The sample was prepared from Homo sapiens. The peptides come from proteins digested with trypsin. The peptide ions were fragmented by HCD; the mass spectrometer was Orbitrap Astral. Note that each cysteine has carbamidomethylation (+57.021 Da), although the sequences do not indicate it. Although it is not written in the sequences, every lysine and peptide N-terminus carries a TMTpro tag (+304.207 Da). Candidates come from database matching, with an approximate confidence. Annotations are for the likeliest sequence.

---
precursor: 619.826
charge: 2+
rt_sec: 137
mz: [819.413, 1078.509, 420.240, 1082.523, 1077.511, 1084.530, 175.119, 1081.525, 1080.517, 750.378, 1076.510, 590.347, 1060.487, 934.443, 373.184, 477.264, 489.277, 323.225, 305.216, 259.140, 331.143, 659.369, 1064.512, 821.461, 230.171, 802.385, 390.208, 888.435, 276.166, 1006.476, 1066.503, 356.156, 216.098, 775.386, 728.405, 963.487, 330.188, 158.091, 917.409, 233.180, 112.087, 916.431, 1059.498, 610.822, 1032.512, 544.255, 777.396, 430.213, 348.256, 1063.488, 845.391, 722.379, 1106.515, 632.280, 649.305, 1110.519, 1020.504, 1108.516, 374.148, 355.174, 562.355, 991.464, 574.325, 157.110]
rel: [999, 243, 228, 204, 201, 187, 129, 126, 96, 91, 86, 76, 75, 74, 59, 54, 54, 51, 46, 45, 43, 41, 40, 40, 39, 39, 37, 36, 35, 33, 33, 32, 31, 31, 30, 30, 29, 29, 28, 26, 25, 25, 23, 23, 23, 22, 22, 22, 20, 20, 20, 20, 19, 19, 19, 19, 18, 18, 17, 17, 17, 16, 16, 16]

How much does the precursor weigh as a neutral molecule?
Computed: 1237.637 Da. Method: (m/z − 1.00728) × 2.

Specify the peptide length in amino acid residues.
Residues: 8.

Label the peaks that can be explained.
175.119 y1+ +R, 276.166 y2+ +T, 390.208 y3+ +N, 489.277 y4+ +V, 649.305 y5+ +C, 819.413 y7+ +GL, 420.240 b1+ +N(deam), 477.264 b2+ +G, 590.347 b3+ +L, 750.378 b4+ +C, 963.487 b6+ +VN, 157.110 y1-H2O+, 158.091 y1-NH3+, 259.140 y2-NH3+, 373.184 y3-NH3+, 632.280 y5-NH3+, 802.385 y7-NH3+, 562.355 a3+, 722.379 a4+, 610.822 prec-H2O++, 216.098 NT internal, 331.143 GLC internal, 374.148 CVN internal, 430.213 GLCV internal, 112.087 imm R-NH3, 305.216 intact tag

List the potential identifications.
N(deam)GLCVNTR (high)

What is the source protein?
Fibrillin-1 (FBN1, P35555), residues 923 to 930.